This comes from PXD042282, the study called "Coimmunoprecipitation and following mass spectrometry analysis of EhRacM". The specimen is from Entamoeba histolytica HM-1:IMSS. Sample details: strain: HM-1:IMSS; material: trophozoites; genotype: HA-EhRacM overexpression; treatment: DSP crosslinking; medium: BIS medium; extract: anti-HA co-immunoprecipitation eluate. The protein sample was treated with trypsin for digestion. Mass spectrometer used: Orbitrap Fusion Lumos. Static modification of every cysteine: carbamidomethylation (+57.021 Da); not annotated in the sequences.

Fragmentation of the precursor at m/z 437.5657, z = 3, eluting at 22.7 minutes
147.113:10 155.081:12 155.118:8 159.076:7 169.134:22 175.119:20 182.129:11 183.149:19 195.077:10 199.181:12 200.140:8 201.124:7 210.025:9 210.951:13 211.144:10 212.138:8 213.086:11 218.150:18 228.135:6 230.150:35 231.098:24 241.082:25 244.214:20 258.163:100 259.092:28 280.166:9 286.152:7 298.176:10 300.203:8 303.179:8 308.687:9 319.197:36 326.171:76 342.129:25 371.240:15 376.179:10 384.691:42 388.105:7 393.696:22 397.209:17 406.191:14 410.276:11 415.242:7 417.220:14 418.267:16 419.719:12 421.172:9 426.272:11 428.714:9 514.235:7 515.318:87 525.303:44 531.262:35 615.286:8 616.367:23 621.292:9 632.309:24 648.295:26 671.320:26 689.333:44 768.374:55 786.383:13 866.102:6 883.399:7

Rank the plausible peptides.
1. KAPLDPGTNNQR (high)

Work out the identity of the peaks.
175.119,y_1
182.129,b_2-H2O
200.140,b_2
280.166,b_3-NH3
286.152,y_2-NH3
303.179,y_2
326.171,int(PLD)
384.691,y_7-H2O^2+
393.696,y_7^2+
397.209,int(APLD)
410.276,b_4
417.220,y_3
514.235,y_4-NH3
525.303,b_5
531.262,y_4
615.286,y_5-NH3
632.309,y_5
671.320,y_6-H2O
689.333,y_6
768.374,y_7-H2O
786.383,y_7
883.399,y_8-H2O

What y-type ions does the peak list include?
y1, y2, y3, y4, y5, y6 and y7.